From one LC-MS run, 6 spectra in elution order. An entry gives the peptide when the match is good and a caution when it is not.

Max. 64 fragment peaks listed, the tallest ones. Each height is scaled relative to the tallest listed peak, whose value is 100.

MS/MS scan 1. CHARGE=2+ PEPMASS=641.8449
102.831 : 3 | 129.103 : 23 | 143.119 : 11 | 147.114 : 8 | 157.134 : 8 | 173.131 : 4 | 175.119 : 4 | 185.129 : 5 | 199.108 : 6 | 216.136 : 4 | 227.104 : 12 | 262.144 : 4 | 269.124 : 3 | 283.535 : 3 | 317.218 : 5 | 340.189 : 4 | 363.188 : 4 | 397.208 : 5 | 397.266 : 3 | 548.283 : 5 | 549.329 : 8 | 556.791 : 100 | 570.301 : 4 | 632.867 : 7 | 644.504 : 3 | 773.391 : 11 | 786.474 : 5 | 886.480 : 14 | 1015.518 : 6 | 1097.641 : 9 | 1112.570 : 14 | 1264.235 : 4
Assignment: GIPELDSNGRPK, 90%
What each peak is:
102.831 : 3 (n/a) | 129.103 : 23 (y1-H2O) | 143.119 : 11 (a2) | 147.114 : 8 (y1) | 157.134 : 8 (n/a) | 173.131 : 4 (n/a) | 175.119 : 4 (n/a) | 185.129 : 5 (n/a) | 199.108 : 6 (int PE-CO) | 216.136 : 4 (n/a) | 227.104 : 12 (int PE) | 262.144 : 4 (n/a) | 269.124 : 3 (n/a) | 283.535 : 3 (n/a) | 317.218 : 5 (n/a) | 340.189 : 4 (int IPE) | 363.188 : 4 (n/a) | 397.208 : 5 (b4) | 397.266 : 3 (n/a) | 548.283 : 5 (n/a) | 549.329 : 8 (n/a) | 556.791 : 100 (y10²⁺) | 570.301 : 4 (n/a) | 632.867 : 7 (n/a) | 644.504 : 3 (n/a) | 773.391 : 11 (y7) | 786.474 : 5 (n/a) | 886.480 : 14 (y8) | 1015.518 : 6 (y9) | 1097.641 : 9 (n/a) | 1112.570 : 14 (y10) | 1264.235 : 4 (n/a)

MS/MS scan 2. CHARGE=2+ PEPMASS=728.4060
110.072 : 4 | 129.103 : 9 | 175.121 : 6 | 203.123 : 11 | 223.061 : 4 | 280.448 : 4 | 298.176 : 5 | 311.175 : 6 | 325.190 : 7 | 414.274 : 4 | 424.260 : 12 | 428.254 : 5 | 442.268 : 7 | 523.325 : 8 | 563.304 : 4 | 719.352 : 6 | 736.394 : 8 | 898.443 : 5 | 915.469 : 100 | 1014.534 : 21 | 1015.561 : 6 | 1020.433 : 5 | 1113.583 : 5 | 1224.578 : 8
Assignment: LGATVVPVSGGNTQR, 90%
What each peak is:
110.072 : 4 (n/a) | 129.103 : 9 (n/a) | 175.121 : 6 (y1) | 203.123 : 11 (n/a) | 223.061 : 4 (n/a) | 280.448 : 4 (n/a) | 298.176 : 5 (n/a) | 311.175 : 6 (n/a) | 325.190 : 7 (b4-H2O) | 414.274 : 4 (a5) | 424.260 : 12 (b5-H2O) | 428.254 : 5 (n/a) | 442.268 : 7 (b5) | 523.325 : 8 (b6-H2O) | 563.304 : 4 (n/a) | 719.352 : 6 (y7) | 736.394 : 8 (n/a) | 898.443 : 5 (y9-NH3) | 915.469 : 100 (y9) | 1014.534 : 21 (y10) | 1015.561 : 6 (n/a) | 1020.433 : 5 (n/a) | 1113.583 : 5 (y11) | 1224.578 : 8 (n/a)

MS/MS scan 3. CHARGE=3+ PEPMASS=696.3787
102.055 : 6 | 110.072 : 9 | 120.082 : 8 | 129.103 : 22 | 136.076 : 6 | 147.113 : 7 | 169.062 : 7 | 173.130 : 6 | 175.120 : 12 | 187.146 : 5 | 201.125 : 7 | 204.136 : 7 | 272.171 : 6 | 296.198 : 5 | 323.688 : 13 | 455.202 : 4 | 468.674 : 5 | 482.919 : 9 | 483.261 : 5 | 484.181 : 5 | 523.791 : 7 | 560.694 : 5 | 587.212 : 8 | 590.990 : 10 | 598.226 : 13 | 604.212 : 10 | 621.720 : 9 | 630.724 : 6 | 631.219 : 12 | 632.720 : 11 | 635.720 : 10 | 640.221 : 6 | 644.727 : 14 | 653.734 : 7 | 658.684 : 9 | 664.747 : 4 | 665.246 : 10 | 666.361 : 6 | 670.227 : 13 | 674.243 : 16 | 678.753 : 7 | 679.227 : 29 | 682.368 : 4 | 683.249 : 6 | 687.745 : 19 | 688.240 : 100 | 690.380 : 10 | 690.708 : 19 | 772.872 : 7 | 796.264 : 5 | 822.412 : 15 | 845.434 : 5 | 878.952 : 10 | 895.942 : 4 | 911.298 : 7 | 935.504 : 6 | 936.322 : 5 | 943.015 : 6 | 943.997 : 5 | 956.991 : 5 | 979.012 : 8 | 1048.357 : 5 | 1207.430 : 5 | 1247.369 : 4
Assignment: ISLLVDDRETAIDRESVR, 90%
What each peak is:
102.055 : 6 (imm(E)) | 110.072 : 9 (n/a) | 120.082 : 8 (n/a) | 129.103 : 22 (n/a) | 136.076 : 6 (n/a) | 147.113 : 7 (n/a) | 169.062 : 7 (n/a) | 173.130 : 6 (a2) | 175.120 : 12 (y1) | 187.146 : 5 (n/a) | 201.125 : 7 (b2) | 204.136 : 7 (n/a) | 272.171 : 6 (n/a) | 296.198 : 5 (b3-H2O) | 323.688 : 13 (y5²⁺) | 455.202 : 4 (n/a) | 468.674 : 5 (n/a) | 482.919 : 9 (n/a) | 483.261 : 5 (n/a) | 484.181 : 5 (n/a) | 523.791 : 7 (y9²⁺) | 560.694 : 5 (n/a) | 587.212 : 8 (n/a) | 590.990 : 10 (n/a) | 598.226 : 13 (n/a) | 604.212 : 10 (n/a) | 621.720 : 9 (n/a) | 630.724 : 6 (n/a) | 631.219 : 12 (n/a) | 632.720 : 11 (n/a) | 635.720 : 10 (n/a) | 640.221 : 6 (n/a) | 644.727 : 14 (n/a) | 653.734 : 7 (n/a) | 658.684 : 9 (y17³⁺) | 664.747 : 4 (n/a) | 665.246 : 10 (n/a) | 666.361 : 6 (y11²⁺) | 670.227 : 13 (n/a) | 674.243 : 16 (n/a) | 678.753 : 7 (n/a) | 679.227 : 29 (n/a) | 682.368 : 4 (n/a) | 683.249 : 6 (n/a) | 687.745 : 19 (n/a) | 688.240 : 100 (n/a) | 690.380 : 10 (p-H2O³⁺) | 690.708 : 19 (p-NH3³⁺) | 772.872 : 7 (y13-NH3²⁺) | 796.264 : 5 (n/a) | 822.412 : 15 (y14-NH3²⁺) | 845.434 : 5 (n/a) | 878.952 : 10 (y15-NH3²⁺) | 895.942 : 4 (n/a) | 911.298 : 7 (n/a) | 935.504 : 6 (y16-NH3²⁺) | 936.322 : 5 (n/a) | 943.015 : 6 (n/a) | 943.997 : 5 (y16²⁺) | 956.991 : 5 (n/a) | 979.012 : 8 (y17-NH3²⁺) | 1048.357 : 5 (n/a) | 1207.430 : 5 (n/a) | 1247.369 : 4 (n/a)

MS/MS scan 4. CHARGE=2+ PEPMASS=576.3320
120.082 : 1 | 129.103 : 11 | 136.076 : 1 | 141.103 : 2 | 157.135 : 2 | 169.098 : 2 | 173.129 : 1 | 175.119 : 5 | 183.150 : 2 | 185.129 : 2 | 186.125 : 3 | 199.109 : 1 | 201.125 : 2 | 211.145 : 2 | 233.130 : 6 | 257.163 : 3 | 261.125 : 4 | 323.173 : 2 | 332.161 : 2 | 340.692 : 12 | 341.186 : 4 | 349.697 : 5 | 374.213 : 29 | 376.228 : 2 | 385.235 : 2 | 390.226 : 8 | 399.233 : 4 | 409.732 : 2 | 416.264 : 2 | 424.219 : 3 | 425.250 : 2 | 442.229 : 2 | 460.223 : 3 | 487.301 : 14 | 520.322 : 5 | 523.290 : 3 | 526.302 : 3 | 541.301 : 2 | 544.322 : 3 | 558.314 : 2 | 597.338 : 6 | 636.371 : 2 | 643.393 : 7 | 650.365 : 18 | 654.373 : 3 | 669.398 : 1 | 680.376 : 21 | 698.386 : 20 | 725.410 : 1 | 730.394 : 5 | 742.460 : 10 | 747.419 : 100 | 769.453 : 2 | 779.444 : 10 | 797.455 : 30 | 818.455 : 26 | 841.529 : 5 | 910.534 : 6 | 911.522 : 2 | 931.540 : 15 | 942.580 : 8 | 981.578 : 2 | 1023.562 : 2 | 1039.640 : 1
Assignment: KLMESVIGFK, 40%
What each peak is:
120.082 : 1 (imm(F)) | 129.103 : 11 (y1-H2O) | 136.076 : 1 (n/a) | 141.103 : 2 (n/a) | 157.135 : 2 (n/a) | 169.098 : 2 (n/a) | 173.129 : 1 (n/a) | 175.119 : 5 (n/a) | 183.150 : 2 (n/a) | 185.129 : 2 (n/a) | 186.125 : 3 (n/a) | 199.109 : 1 (n/a) | 201.125 : 2 (n/a) | 211.145 : 2 (n/a) | 233.130 : 6 (n/a) | 257.163 : 3 (n/a) | 261.125 : 4 (n/a) | 323.173 : 2 (n/a) | 332.161 : 2 (n/a) | 340.692 : 12 (n/a) | 341.186 : 4 (n/a) | 349.697 : 5 (n/a) | 374.213 : 29 (n/a) | 376.228 : 2 (n/a) | 385.235 : 2 (n/a) | 390.226 : 8 (y7²⁺) | 399.233 : 4 (n/a) | 409.732 : 2 (n/a) | 416.264 : 2 (n/a) | 424.219 : 3 (n/a) | 425.250 : 2 (n/a) | 442.229 : 2 (n/a) | 460.223 : 3 (n/a) | 487.301 : 14 (n/a) | 520.322 : 5 (n/a) | 523.290 : 3 (n/a) | 526.302 : 3 (n/a) | 541.301 : 2 (n/a) | 544.322 : 3 (n/a) | 558.314 : 2 (n/a) | 597.338 : 6 (n/a) | 636.371 : 2 (n/a) | 643.393 : 7 (n/a) | 650.365 : 18 (n/a) | 654.373 : 3 (n/a) | 669.398 : 1 (n/a) | 680.376 : 21 (n/a) | 698.386 : 20 (n/a) | 725.410 : 1 (n/a) | 730.394 : 5 (n/a) | 742.460 : 10 (n/a) | 747.419 : 100 (n/a) | 769.453 : 2 (n/a) | 779.444 : 10 (y7) | 797.455 : 30 (n/a) | 818.455 : 26 (n/a) | 841.529 : 5 (n/a) | 910.534 : 6 (n/a) | 911.522 : 2 (n/a) | 931.540 : 15 (n/a) | 942.580 : 8 (n/a) | 981.578 : 2 (n/a) | 1023.562 : 2 (y9) | 1039.640 : 1 (n/a)
Likely interfering peptide: AGKPATATVLAPYAQLR [z=3] - y1 175.119, b3 257.163, y3 416.264, b5 425.250, y4 487.301, b6 526.302, b7 597.338, y5 650.365, b8 698.386, y6 747.419, b9 797.455, y7 818.455, b10 910.534, y8 931.540, b11 981.578

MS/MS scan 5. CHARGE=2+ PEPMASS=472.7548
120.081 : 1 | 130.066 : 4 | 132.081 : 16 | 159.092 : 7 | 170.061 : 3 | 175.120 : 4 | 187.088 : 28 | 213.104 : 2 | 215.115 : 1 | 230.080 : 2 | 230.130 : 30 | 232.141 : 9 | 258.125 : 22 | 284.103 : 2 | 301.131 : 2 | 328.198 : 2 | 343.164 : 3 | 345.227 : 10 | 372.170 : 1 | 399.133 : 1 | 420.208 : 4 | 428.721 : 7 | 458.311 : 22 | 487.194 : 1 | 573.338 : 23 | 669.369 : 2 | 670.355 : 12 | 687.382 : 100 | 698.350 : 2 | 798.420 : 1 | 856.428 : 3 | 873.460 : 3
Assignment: AWNDLLGR, 99%
What each peak is:
120.081 : 1 (n/a) | 130.066 : 4 (n/a) | 132.081 : 16 (n/a) | 159.092 : 7 (imm(W)) | 170.061 : 3 (n/a) | 175.120 : 4 (y1) | 187.088 : 28 (n/a) | 213.104 : 2 (n/a) | 215.115 : 1 (y2-NH3) | 230.080 : 2 (int ND) | 230.130 : 30 (a2) | 232.141 : 9 (y2) | 258.125 : 22 (b2) | 284.103 : 2 (n/a) | 301.131 : 2 (int WN) | 328.198 : 2 (y3-NH3) | 343.164 : 3 (int NDL) | 345.227 : 10 (y3) | 372.170 : 1 (b3) | 399.133 : 1 (n/a) | 420.208 : 4 (n/a) | 428.721 : 7 (y7-NH3²⁺) | 458.311 : 22 (y4) | 487.194 : 1 (b4) | 573.338 : 23 (y5) | 669.369 : 2 (y6-H2O) | 670.355 : 12 (y6-NH3) | 687.382 : 100 (y6) | 698.350 : 2 (n/a) | 798.420 : 1 (n/a) | 856.428 : 3 (y7-NH3) | 873.460 : 3 (y7)

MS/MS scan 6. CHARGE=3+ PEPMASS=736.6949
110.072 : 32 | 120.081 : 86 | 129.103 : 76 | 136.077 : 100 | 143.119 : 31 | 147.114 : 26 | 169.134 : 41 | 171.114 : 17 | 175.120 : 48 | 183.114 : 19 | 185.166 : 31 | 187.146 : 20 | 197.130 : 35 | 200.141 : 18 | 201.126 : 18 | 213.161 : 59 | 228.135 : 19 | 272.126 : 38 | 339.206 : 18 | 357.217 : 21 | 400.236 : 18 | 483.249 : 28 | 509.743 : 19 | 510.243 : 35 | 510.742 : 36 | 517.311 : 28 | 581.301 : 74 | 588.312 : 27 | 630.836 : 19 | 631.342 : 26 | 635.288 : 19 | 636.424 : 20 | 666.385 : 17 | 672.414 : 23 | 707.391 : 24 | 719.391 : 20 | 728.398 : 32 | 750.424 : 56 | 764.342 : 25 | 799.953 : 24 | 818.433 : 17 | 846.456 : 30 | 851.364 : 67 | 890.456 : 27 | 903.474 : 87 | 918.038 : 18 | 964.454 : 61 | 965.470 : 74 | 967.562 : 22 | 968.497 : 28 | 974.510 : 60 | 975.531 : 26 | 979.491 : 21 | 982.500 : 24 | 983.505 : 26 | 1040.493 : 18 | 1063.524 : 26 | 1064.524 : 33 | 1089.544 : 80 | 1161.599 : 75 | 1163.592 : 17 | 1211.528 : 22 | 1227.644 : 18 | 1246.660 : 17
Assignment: SSAAHTLVNTYVISEEMAER, 90%
What each peak is:
110.072 : 32 (imm(H)) | 120.081 : 86 (n/a) | 129.103 : 76 (n/a) | 136.077 : 100 (imm(Y)) | 143.119 : 31 (n/a) | 147.114 : 26 (n/a) | 169.134 : 41 (n/a) | 171.114 : 17 (n/a) | 175.120 : 48 (y1) | 183.114 : 19 (n/a) | 185.166 : 31 (n/a) | 187.146 : 20 (n/a) | 197.130 : 35 (n/a) | 200.141 : 18 (n/a) | 201.126 : 18 (n/a) | 213.161 : 59 (n/a) | 228.135 : 19 (n/a) | 272.126 : 38 (n/a) | 339.206 : 18 (n/a) | 357.217 : 21 (n/a) | 400.236 : 18 (n/a) | 483.249 : 28 (b10-NH3²⁺) | 509.743 : 19 (n/a) | 510.243 : 35 (n/a) | 510.742 : 36 (n/a) | 517.311 : 28 (n/a) | 581.301 : 74 (n/a) | 588.312 : 27 (n/a) | 630.836 : 19 (n/a) | 631.342 : 26 (n/a) | 635.288 : 19 (y5) | 636.424 : 20 (n/a) | 666.385 : 17 (n/a) | 672.414 : 23 (n/a) | 707.391 : 24 (n/a) | 719.391 : 20 (n/a) | 728.398 : 32 (n/a) | 750.424 : 56 (n/a) | 764.342 : 25 (y6) | 799.953 : 24 (n/a) | 818.433 : 17 (n/a) | 846.456 : 30 (n/a) | 851.364 : 67 (y7) | 890.456 : 27 (n/a) | 903.474 : 87 (n/a) | 918.038 : 18 (n/a) | 964.454 : 61 (y8) | 965.470 : 74 (b10-NH3) | 967.562 : 22 (n/a) | 968.497 : 28 (n/a) | 974.510 : 60 (n/a) | 975.531 : 26 (n/a) | 979.491 : 21 (n/a) | 982.500 : 24 (b10) | 983.505 : 26 (b10 13C) | 1040.493 : 18 (n/a) | 1063.524 : 26 (y9) | 1064.524 : 33 (y9 13C) | 1089.544 : 80 (n/a) | 1161.599 : 75 (n/a) | 1163.592 : 17 (n/a) | 1211.528 : 22 (n/a) | 1227.644 : 18 (n/a) | 1246.660 : 17 (n/a)

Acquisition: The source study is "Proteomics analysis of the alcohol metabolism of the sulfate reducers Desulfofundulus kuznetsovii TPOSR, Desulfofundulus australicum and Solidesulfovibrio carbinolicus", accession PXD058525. Mid-exponential cells pelleted, sonicated, reduced (DTT), urea-denatured, acrylamide-alkylated, protein aggregation capture on magnetic beads, on-bead trypsin digestion, C8 cleanup; label-free nLC-MS/MS on Orbitrap Exploris 480. The sample: material: cells; genotype: wild type; treatment: electron donor: methanol; dose: 20 mM; medium: sulfate basal medium with cobalt and vitamin B12; time: mid-exponential phase. Proteins were digested with trypsin. Spectra were acquired by HCD fragmentation; the instrument was Orbitrap Exploris 480.